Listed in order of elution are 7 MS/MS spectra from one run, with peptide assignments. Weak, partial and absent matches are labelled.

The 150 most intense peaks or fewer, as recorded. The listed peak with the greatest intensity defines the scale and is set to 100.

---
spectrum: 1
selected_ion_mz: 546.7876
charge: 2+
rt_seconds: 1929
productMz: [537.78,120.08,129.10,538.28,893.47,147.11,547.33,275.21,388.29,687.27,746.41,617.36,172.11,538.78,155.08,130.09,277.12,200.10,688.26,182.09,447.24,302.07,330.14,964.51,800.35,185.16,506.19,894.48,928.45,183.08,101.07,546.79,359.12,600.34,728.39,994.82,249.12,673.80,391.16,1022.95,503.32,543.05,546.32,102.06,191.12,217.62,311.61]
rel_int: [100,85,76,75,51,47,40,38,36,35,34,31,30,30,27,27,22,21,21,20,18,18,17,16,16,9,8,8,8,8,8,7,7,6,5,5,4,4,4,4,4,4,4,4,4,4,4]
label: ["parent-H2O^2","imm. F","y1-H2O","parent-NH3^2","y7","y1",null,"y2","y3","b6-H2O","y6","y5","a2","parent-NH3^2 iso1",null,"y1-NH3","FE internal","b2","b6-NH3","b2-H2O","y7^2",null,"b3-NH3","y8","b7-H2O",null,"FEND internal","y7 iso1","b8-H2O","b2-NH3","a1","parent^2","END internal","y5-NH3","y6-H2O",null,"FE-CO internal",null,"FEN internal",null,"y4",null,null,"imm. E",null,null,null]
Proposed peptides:
1. QAFENDIKK, probability 99%
Backbone bonds with an ion: 8 of 8 | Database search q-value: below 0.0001 | Protein's organism: Liquorilactobacillus hordei

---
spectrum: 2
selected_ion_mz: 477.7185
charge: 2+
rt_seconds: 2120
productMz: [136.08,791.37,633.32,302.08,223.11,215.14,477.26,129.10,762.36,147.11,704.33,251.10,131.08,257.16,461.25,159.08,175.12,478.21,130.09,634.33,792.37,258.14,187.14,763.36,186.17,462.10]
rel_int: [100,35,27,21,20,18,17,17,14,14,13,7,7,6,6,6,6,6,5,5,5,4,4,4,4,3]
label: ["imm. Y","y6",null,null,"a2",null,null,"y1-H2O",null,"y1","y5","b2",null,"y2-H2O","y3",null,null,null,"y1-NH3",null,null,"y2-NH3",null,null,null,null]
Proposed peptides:
1. YSENWQK, probability 80%

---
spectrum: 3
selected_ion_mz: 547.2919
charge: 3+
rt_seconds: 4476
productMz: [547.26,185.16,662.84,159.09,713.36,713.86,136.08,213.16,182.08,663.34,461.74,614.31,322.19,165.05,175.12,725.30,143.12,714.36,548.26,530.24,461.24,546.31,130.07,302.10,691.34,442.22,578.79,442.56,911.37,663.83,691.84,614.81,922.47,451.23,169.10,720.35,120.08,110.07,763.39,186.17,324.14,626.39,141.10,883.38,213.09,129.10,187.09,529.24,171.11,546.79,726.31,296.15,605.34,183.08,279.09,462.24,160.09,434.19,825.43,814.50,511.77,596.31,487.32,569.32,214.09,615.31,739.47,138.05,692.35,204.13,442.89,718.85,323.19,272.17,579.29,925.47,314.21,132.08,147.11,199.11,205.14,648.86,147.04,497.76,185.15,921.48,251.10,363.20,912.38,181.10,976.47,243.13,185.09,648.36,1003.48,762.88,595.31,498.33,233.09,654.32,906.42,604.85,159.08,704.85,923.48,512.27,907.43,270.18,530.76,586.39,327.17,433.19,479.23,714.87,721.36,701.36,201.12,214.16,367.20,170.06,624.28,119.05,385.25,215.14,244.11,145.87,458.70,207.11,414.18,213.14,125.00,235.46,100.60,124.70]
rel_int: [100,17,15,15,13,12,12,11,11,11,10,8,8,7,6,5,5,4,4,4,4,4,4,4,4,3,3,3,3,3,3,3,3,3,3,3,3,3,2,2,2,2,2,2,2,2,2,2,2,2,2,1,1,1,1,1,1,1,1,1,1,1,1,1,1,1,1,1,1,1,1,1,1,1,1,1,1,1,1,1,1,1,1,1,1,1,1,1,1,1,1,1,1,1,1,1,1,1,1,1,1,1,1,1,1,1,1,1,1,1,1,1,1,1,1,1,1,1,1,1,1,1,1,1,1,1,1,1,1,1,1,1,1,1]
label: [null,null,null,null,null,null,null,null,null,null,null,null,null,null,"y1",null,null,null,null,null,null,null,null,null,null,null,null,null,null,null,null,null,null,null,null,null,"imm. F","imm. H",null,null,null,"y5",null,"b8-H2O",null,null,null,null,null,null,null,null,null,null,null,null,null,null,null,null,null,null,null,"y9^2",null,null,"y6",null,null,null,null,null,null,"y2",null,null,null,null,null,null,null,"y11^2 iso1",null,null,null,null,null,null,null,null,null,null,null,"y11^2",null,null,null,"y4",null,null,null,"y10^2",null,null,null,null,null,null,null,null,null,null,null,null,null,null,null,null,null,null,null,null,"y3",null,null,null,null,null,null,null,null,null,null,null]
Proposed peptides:
1. ENTSAFNHIQIIPR, probability 75%

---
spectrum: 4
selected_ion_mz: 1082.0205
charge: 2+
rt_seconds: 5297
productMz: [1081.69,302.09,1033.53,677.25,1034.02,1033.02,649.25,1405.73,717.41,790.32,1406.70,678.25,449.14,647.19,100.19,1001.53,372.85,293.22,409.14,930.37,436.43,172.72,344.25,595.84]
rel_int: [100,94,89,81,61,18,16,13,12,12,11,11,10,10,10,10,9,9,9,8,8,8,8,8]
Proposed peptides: unassigned

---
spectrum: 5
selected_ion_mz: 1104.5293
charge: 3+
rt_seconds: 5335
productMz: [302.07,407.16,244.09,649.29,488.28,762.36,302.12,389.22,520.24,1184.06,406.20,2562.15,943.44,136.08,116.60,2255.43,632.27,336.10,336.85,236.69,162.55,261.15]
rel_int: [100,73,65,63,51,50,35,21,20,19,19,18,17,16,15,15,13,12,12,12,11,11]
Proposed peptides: no peptide assigned

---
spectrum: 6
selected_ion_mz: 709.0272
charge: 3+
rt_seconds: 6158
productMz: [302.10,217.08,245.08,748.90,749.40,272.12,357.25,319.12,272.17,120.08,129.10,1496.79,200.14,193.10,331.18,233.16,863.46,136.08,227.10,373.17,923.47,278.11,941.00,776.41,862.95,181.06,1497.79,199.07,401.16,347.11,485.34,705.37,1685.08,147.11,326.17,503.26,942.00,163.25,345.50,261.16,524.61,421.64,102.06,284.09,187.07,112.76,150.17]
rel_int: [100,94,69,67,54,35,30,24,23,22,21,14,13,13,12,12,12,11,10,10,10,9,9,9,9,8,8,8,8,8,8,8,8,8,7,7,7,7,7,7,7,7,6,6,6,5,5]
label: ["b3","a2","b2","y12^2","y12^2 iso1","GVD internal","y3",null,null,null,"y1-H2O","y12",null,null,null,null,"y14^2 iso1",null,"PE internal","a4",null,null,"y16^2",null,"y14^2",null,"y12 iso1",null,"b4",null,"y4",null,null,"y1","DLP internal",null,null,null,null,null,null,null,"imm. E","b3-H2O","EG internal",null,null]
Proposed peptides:
1. DEGVDLPEVENWAWKPIK, probability 90%
Backbone bonds with an ion: 7 of 17 | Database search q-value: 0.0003 | Protein's organism: Liquorilactobacillus hordei

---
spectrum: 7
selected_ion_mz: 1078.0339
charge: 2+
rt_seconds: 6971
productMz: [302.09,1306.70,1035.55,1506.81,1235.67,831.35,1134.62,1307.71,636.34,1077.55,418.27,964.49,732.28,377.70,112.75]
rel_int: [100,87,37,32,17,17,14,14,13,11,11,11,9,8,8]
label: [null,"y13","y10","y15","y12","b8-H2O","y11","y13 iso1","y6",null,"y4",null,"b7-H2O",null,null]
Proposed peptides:
1. EFEDGATVATVAQSISMSLAK, probability 90%
Backbone bonds with an ion: 7 of 20 | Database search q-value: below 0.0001 | Protein's organism: Liquorilactobacillus hordei

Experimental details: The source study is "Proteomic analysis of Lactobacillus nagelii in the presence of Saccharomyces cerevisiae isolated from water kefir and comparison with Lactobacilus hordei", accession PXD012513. Label-free proteomics of water kefir lactic acid bacteria (Lactobacillus nagelii and Lactobacillus hordei) grown alone or in co-culture with Saccharomyces cerevisiae, to predict metabolic exchange between bacteria and yeast. Cultures were grown in water kefir medium for 10 h in triplicate; this dataset holds a single-culture L. hordei run. Sample details: organism: Liquorilactobacillus hordei; strain: TMW 1.1822; material: whole culture cells; treatment: none (single culture); time: 10 hour; medium: water kefir medium. enzyme=trypsin. Spectra were acquired by HCD fragmentation; the instrument was Q Exactive HF.